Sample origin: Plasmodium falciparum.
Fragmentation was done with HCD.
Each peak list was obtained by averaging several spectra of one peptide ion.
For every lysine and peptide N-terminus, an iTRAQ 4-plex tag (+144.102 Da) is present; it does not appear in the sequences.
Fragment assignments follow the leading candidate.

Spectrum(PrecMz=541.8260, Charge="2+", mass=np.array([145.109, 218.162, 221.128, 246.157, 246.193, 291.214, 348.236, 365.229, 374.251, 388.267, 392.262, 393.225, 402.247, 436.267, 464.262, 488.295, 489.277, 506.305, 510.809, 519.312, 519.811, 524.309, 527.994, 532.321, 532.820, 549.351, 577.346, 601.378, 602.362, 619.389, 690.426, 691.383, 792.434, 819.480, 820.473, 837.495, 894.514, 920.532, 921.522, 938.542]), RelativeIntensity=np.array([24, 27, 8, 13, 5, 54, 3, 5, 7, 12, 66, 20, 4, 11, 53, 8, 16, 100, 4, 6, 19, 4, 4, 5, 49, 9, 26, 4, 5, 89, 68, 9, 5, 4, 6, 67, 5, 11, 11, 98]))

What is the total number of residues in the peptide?
Peptide length = 7 residues.

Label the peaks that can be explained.
506.305 [y3] | 619.389 [y4] | 690.426 [y5] | 837.495 [y6] | 392.262 [y2] | 291.214 [y1] | 464.262 [b3] | 532.820 [precursor-H2O++] | 218.162 [a1] | 577.346 [b4] | 145.109 [whole tag] | 393.225 [b2] | 489.277 [y3-NH3] | 246.157 [b1] | 436.267 [a3] | 549.351 [a4] | 691.383 [b5] | 488.295 [y3-H2O] | 374.251 [y2-H2O] | 820.473 [y6-NH3] | 792.434 [b6] | 602.362 [y4-NH3] | 365.229 [a2] | 601.378 [y4-H2O] | 819.480 [y6-H2O]

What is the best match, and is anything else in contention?
TFALNTK
Confidence in the match: 99%
Alternative assignments: none found

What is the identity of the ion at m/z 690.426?
m/z 690.426 is assigned as y5, that is, the last 5 residues (ALNTK), charge 1+.

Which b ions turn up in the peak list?
b1, b2, b3, b4, b5 and b6.